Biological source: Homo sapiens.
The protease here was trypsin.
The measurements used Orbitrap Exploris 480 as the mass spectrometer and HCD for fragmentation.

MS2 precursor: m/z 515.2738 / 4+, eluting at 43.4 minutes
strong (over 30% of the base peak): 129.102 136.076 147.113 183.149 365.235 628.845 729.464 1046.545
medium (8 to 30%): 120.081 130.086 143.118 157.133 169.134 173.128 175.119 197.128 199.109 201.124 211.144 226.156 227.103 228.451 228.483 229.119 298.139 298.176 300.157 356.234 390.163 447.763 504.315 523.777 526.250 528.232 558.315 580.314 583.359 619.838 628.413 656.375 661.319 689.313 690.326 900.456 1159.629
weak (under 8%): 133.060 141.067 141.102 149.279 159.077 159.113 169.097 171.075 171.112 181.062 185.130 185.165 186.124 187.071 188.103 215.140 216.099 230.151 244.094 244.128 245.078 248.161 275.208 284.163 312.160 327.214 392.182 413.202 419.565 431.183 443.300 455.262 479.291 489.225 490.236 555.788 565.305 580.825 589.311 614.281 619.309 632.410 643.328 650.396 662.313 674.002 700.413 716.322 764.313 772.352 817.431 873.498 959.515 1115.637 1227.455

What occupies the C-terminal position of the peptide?
K (lysine).

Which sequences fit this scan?
VEAPEYIPISDDPKASAKK - high

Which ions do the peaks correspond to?
129.10 y1-H2O | 130.09 y1-NH3 | 136.08 immonium Y | 147.11 y1 | 201.12 a2 | 229.12 b2 | 275.21 y2 | 298.14 int. EAP | 298.18 int. PIS | 300.16 b3 | 356.23 y7-H2O²⁺ | 365.24 y7²⁺ | 390.16 int. PEY | 413.20 int. PISD | 419.57 y12³⁺ | 455.26 int. PKASA | 504.32 y5 | 523.78 y10²⁺ | 526.25 b5 | 528.23 int. PISDD | 580.31 y11²⁺ | 583.36 int. PKASAK | 619.84 y12-H2O²⁺ | 628.85 y12²⁺ | 632.41 y6 | 661.32 a6 | 689.31 b6 | 729.46 y7 | 959.52 y9 | 1046.55 y10 | 1159.63 y11

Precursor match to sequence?
theoretical_mz=515.2743; error=-1.0 ppm.

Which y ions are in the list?
y1, y2, y5, y6, y7, y9, y10, y11 and y12.